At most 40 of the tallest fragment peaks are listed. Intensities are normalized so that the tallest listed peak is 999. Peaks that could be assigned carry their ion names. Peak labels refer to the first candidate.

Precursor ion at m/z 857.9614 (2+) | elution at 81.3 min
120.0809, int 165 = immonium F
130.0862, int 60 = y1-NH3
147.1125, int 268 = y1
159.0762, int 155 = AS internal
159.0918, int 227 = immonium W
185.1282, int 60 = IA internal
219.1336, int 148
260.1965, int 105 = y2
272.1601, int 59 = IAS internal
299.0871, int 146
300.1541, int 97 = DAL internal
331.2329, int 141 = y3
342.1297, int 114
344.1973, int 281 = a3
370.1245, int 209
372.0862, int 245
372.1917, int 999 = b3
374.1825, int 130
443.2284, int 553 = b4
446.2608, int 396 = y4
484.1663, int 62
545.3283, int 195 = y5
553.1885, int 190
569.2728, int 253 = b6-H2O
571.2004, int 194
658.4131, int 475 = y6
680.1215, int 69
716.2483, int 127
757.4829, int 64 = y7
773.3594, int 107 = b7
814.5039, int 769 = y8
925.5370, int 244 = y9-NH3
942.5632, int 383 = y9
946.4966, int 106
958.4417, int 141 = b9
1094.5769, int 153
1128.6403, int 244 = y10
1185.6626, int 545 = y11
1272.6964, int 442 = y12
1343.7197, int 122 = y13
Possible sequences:
#1 (pyro)-QFIASGWQGVLVDALK, 0.99
Mods: cyclisation to pyroglutamate on the N-terminus; Calculated mass: 1713.9090 Da; Precursor mass error: -0.4 ppm; Matched intensity: 80%

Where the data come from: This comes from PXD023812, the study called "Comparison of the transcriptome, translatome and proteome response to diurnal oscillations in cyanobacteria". The specimen is from Synechocystis sp. PCC 6803 substr. GT-I. Sample conditions: strain: PCC 6803 substrain GT-I; material: cells; medium: BG-11; setting: turbidostat photobioreactor, artificial day-night light regime, 7% CO2. Digested with trypsin. Instrument used: Q Exactive HF. Fragmentation used: HCD.